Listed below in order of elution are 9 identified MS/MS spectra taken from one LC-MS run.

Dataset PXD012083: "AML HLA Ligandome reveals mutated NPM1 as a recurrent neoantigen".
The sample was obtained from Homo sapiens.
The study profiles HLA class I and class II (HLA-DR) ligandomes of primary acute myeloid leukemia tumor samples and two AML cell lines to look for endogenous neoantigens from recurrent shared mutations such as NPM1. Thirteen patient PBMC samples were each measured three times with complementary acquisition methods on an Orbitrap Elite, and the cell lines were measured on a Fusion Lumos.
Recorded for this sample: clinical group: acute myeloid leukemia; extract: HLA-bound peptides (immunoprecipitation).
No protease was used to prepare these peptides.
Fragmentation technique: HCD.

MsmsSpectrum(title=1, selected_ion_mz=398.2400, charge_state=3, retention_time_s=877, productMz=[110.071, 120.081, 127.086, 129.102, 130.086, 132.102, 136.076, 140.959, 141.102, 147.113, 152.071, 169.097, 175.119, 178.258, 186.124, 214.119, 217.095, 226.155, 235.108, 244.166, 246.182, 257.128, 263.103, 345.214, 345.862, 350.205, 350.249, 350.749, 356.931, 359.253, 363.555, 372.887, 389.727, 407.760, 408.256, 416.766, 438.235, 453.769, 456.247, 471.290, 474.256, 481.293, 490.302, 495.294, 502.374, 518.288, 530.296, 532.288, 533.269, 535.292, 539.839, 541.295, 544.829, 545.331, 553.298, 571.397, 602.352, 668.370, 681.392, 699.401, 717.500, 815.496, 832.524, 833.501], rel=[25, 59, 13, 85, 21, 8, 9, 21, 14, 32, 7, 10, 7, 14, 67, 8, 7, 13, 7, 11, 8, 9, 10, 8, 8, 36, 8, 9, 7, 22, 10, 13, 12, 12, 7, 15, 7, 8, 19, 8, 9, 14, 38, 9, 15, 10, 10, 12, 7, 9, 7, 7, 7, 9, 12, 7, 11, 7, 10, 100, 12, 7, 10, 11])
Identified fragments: 147.113 (y1 +K), 246.182 (y2 +V), 502.374 (y4 +KK), 717.500 (y6 +SK), 359.253 (y6^2), 832.524 (y7 +D), 416.766 (y7^2), 490.302 (y8^2 +F), 539.839 (y9^2 +V), 214.119 (b2 +NV), 129.102 (y1-18), 130.086 (y1-17), 350.249 (y6-18^2), 815.496 (y7-17), 407.760 (y7-18^2), 408.256 (y7-17^2), 481.293 (y8-18^2), 186.124 (a2), 120.081 (imm F)
Best match: NVFDSKKKVK
P(correct): 99%
Runners-up: none found
Mods: none; Precursor mass error: +0.5 ppm; Order not shown by the fragments: S5-K6

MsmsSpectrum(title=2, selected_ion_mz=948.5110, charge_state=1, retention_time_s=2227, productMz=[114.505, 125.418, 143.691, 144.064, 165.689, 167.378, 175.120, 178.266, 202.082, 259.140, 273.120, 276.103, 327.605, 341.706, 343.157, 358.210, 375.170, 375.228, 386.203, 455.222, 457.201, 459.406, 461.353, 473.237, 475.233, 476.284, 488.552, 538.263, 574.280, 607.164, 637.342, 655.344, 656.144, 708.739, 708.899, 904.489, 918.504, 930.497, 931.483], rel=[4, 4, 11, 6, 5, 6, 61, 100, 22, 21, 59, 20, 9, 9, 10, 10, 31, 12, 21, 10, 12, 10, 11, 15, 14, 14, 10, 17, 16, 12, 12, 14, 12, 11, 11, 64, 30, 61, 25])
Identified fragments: 175.120 (y1 +R), 476.284 (y4 +TVT), 202.082 (b2 +SN), 273.120 (b3 +A), 386.203 (b4 +L), 473.237 (b5 +S), 574.280 (b6 +T), 455.222 (b5-18), 655.344 (b7-18), 358.210 (a4), 930.497 (parent-18), 931.483 (parent-17)
Best match: SNALSTVTR
P(correct): 99%
Runners-up: none found
Mods: none; Precursor mass error: +0.1 ppm; Order not shown by the fragments: S1-N2, V7-T8

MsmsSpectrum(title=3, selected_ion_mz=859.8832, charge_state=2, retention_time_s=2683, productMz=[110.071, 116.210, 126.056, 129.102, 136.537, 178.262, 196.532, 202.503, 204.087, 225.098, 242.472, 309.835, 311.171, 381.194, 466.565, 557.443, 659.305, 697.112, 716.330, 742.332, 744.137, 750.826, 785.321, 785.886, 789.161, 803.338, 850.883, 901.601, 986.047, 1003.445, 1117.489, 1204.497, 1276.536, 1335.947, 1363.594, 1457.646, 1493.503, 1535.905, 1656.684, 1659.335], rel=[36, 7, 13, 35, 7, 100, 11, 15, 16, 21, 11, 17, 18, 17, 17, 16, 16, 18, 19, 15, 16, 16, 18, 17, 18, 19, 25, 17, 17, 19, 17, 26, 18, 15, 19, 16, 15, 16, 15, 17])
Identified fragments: 659.305 (y6), 716.330 (y7 +G), 1117.489 (y11), 1204.497 (y12 +S), 1003.445 (b9), 1276.536 (b12 +GSE), 1363.594 (b13 +S), 750.826 (b14^2 +H), 311.171 (b3-18), 785.321 (b15-18^2), 850.883 (parent-18^2), 110.071 (imm H)
Best match: KAEWSDSAQGSESHSL
P(correct): 90%
Runners-up: none found
Mods: none; Precursor mass error: -1.5 ppm; Order not shown by the fragments: K1-W4, D6-Q9, S11-E12, S15-L16

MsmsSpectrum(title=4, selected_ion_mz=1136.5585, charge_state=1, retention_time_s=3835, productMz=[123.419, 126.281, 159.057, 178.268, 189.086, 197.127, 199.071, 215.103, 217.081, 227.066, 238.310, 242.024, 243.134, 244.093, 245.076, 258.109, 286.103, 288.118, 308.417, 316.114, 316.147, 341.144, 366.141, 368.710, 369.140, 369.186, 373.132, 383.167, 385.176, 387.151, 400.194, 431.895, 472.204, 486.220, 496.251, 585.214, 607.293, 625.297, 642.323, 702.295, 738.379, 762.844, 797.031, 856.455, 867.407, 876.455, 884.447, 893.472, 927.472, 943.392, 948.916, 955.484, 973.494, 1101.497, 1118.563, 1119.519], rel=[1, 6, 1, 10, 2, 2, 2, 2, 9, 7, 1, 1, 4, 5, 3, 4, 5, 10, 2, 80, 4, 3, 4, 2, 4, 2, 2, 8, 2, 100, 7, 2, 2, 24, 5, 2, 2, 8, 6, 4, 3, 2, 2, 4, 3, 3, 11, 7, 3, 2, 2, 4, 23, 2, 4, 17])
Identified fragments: 893.472 (y7), 244.093 (b2 +NE), 400.194 (b3 +R), 642.323 (b5 +LE), 884.447 (b7 +LE), 955.484 (b8 +A), 496.251 (b4-17), 625.297 (b5-17), 738.379 (b6-17), 856.455 (a7)
Best match: NERLELEAY
P(correct): 99%
Runners-up: none found
Mods: none; Precursor mass error: +0.2 ppm; Order not shown by the fragments: N1-E2, L4-E5, L6-E7

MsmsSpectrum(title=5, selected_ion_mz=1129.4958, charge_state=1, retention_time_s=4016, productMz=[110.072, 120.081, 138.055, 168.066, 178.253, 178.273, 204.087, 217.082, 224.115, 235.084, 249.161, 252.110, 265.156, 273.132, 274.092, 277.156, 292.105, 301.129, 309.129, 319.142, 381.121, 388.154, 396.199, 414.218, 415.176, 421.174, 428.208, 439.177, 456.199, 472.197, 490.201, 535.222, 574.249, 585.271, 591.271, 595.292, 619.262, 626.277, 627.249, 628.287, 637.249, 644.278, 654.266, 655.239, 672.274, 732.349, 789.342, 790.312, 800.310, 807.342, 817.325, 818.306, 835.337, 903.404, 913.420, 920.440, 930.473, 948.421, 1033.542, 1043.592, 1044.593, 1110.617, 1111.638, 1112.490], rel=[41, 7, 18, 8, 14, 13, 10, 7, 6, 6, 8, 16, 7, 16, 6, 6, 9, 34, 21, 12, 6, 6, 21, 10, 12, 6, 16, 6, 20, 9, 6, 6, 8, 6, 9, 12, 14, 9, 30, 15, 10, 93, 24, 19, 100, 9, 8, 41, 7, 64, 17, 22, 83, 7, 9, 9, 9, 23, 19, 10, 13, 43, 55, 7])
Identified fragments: 595.292 (y4), 913.420 (y7 +FGN), 217.082 (b2 +SE), 421.174 (b4 +FG), 672.274 (b6 +NH), 835.337 (b7 +Y), 948.421 (b8 +L), 277.156 (y2-18), 654.266 (b6-18), 817.325 (b7-18), 818.306 (b7-17), 644.278 (a6), 807.342 (a7), 309.129 (internal GNH), 319.142 (internal FGN), 456.199 (internal FGNH), 472.197 (internal GNHY), 110.072 (imm H), 120.081 (imm F)
Best match: SEFGNHYLY
P(correct): 99%
Runners-up: none found
Mods: none; Precursor mass error: +0.8 ppm; Order not shown by the fragments: S1-E2, F3-G4

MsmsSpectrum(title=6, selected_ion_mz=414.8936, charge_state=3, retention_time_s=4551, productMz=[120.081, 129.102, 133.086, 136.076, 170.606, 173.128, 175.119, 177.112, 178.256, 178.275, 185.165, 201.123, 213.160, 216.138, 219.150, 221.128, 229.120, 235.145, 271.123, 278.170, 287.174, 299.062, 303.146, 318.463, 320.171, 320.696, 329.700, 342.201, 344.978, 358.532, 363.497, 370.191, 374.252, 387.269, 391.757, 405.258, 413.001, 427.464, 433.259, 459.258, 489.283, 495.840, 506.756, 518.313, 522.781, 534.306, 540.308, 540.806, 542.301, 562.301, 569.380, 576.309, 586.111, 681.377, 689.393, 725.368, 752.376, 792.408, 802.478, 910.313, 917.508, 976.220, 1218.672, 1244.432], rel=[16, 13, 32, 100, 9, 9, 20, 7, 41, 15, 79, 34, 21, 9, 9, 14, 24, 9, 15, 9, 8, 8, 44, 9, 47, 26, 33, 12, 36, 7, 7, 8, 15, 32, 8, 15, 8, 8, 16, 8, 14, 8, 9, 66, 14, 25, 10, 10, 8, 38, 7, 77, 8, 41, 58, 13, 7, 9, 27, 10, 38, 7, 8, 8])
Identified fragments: 387.269 (y3 +RVL), 518.313 (y4 +M), 681.377 (y5 +Y), 540.308 (y8^2 +RLE), 320.171 (b2 +YR), 433.259 (b3 +L), 562.301 (b4 +E), 725.368 (b5 +Y), 506.756 (b7^2 +MR), 213.160 (y2-18), 792.408 (y6-18), 303.146 (b2-17), 405.258 (a3), 534.306 (a4), 136.076 (imm Y), 540.806 (y8^2 isotope)
Best match: YRLEYMRVL
P(correct): 99%
Runners-up: none found
Mods: none; Precursor mass error: -0.1 ppm; Order not shown by the fragments: V8-L9

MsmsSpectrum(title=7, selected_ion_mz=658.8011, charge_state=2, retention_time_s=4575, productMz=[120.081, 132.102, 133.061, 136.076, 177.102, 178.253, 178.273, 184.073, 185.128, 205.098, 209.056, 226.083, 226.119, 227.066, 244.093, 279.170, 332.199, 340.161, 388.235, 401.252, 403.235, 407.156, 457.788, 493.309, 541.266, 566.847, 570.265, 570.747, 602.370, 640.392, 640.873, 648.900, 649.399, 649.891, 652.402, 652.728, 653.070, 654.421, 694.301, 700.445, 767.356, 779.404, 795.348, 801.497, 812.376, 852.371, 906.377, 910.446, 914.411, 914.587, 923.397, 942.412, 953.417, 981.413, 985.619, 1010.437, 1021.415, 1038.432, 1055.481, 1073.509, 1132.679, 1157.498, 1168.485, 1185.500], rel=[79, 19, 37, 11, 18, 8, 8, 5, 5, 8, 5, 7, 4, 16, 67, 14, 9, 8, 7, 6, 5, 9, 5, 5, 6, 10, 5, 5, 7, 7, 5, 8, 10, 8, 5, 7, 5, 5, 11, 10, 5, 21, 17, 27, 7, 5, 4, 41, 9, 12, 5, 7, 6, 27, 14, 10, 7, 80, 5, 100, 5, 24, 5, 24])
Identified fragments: 132.102 (y1 +L), 279.170 (y2 +F), 779.404 (y7), 910.446 (y8 +M), 1073.509 (y9 +Y), 244.093 (b2 +DQ), 407.156 (b3 +Y), 694.301 (b5 +MR), 795.348 (b6 +T), 852.371 (b7 +G), 981.413 (b8 +E), 1038.432 (b9 +G), 1185.500 (b10 +F), 226.083 (b2-18), 227.066 (b2-17), 1021.415 (b9-17), 767.356 (a6), 953.417 (a8), 1010.437 (a9), 1157.498 (a10), 177.102 (internal GF-28), 205.098 (internal GF), 120.081 (imm F), 136.076 (imm Y)
Best match: DQYMRTGEGFL
P(correct): 99%
Runners-up: none found
Mods: none; Precursor mass error: +0.7 ppm; Order not shown by the fragments: D1-Q2

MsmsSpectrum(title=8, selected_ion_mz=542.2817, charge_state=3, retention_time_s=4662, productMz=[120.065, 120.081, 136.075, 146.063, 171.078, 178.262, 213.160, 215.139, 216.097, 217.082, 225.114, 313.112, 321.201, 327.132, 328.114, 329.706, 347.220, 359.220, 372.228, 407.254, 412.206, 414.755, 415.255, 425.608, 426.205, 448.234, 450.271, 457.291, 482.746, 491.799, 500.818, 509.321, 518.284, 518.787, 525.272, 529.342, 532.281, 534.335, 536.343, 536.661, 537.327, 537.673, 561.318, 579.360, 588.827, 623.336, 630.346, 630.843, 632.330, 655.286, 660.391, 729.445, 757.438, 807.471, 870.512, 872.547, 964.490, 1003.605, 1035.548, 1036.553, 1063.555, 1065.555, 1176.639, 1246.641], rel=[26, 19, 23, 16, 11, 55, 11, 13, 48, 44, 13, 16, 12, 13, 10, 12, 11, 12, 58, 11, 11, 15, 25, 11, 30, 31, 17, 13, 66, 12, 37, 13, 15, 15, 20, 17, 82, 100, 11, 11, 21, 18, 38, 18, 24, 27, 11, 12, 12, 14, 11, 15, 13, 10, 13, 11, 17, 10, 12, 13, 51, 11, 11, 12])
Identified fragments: 120.065 (y1 +T), 655.286 (b5), 426.205 (b7^2 +PV), 964.490 (b8 +L), 482.746 (b8^2), 1063.555 (b9 +V), 532.281 (b9^2), 1176.639 (b10 +L), 588.827 (b10^2), 216.097 (y2-18), 217.082 (y2-17), 1246.641 (b11-17), 623.336 (b11-18^2), 146.063 (a1)
Best match: (ac)-MMGHRPVLVLSQNT
P(correct): 99%
Runners-up: none found
Mods: acetylation on the N-terminus; Precursor mass error: +0.5 ppm; Order not shown by the fragments: M1-R5, P6-V7, S11-N13

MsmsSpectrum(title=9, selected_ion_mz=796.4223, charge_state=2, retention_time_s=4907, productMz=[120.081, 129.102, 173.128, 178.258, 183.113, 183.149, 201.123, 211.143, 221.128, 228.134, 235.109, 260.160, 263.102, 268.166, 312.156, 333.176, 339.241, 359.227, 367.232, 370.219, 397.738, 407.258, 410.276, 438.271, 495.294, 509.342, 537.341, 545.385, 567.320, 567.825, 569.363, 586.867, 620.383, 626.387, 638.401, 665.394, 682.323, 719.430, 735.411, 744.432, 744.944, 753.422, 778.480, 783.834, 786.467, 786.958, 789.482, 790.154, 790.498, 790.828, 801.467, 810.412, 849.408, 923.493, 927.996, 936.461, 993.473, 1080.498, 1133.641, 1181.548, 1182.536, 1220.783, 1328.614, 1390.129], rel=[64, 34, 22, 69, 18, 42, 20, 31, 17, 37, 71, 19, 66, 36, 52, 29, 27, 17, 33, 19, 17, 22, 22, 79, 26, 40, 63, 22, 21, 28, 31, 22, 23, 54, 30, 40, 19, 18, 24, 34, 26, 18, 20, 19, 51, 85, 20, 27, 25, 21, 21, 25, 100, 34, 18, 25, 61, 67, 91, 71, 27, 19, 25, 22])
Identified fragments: 333.176 (y3 +KDA), 682.323 (y5 +WY), 810.412 (y6 +K), 923.493 (y7 +L), 1133.641 (y9 +PI), 567.320 (y9^2), 201.123 (b2 +LS), 183.113 (b2-18), 312.156 (b3-18), 173.128 (a2), 567.825 (y9^2 isotope)
Best match: LSEEPILKWYKDA
P(correct): 90%
Runners-up: none found
Mods: none; Precursor mass error: +0.4 ppm; Order not shown by the fragments: L1-S2, P5-I6, W9-Y10, K11-A13